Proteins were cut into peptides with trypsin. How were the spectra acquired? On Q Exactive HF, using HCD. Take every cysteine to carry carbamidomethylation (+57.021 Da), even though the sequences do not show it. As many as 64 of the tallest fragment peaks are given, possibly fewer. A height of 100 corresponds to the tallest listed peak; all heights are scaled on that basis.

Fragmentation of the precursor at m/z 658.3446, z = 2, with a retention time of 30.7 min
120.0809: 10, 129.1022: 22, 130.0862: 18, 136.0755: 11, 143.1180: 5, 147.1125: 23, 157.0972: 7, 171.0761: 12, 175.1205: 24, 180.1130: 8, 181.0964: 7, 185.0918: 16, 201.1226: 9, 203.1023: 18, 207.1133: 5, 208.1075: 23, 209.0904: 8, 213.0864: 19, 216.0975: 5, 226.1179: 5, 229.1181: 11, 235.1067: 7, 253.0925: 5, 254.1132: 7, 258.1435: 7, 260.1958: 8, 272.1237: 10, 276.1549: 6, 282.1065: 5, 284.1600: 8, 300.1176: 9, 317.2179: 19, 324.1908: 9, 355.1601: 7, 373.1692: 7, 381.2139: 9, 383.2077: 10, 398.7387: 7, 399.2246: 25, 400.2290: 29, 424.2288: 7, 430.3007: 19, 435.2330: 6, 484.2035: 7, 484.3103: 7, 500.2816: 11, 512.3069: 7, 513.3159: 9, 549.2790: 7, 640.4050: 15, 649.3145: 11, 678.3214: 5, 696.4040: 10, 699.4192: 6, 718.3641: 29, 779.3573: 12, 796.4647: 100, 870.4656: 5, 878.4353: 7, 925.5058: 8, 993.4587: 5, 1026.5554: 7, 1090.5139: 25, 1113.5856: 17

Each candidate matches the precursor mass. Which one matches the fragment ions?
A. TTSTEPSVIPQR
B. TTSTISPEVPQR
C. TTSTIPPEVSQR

Candidate A: TTSTEPSVIPQR.

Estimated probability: 0.99
Explained peaks: 175.1205 -> y1+ +R; 400.2290 -> y3+ +PQ; 513.3159 -> y4+ +I; 699.4192 -> y6+ +SV; 796.4647 -> y7+ +P; 398.7387 -> y7++; 925.5058 -> y8+ +E; 1026.5554 -> y9+ +T; 1113.5856 -> y10+ +S; 203.1023 -> b2+ +TT; 383.2077 -> y3-NH3+; 185.0918 -> b2-H2O+; 272.1237 -> b3-H2O+; 373.1692 -> b4-H2O+; 284.1600 -> internal PSV